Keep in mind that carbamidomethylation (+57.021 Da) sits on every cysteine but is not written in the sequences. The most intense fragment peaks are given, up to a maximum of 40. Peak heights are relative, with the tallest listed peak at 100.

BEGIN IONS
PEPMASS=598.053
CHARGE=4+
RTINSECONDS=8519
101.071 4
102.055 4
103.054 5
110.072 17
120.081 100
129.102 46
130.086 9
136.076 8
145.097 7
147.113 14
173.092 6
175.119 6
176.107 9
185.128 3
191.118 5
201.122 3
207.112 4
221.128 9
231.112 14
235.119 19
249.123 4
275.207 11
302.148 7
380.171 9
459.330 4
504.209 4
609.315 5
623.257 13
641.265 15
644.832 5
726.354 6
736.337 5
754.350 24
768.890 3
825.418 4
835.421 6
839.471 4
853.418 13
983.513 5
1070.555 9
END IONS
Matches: {"HPYAGDLVFTAFSGSHQDAIKK": "99%"}
Mods: none
Chemical formula: C109H161N29O32
Monoisotopic mass: 2388.1862 Da
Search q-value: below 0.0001
Taxon: Bordetella bronchiseptica
Measured neutral mass: 2388.183 Da
Marked peaks:
imm(F)	120.081
y1-H2O	129.102
b7	754.350
b2	235.119
imm(H)	110.072
b6	641.265
y1	147.113
int(FT-H2O)	231.112
b6-H2O	623.257
b8	853.418
y2	275.207
int(FT-CO)	221.128
y1-NH3	130.086
b3-H2O	380.171
y10	1070.555
imm(Y)	136.076
int(TA-CO)	145.097
int(TA)	173.092
a7	726.354
y11++	609.315
y12++	644.832
b7-H2O	736.337
imm(Q)	101.071
int(PYAGD)	504.209
a8	825.418
y4	459.330
int(FT)	249.123
y7	839.471
int(AI)	185.128
y14++	768.890

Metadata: Derived from Bordetella bronchiseptica. Sample details: material: cells; medium: Stainer-Scholte medium. The peptides result from digestion with trypsin. The mass spectrometer was Q Exactive.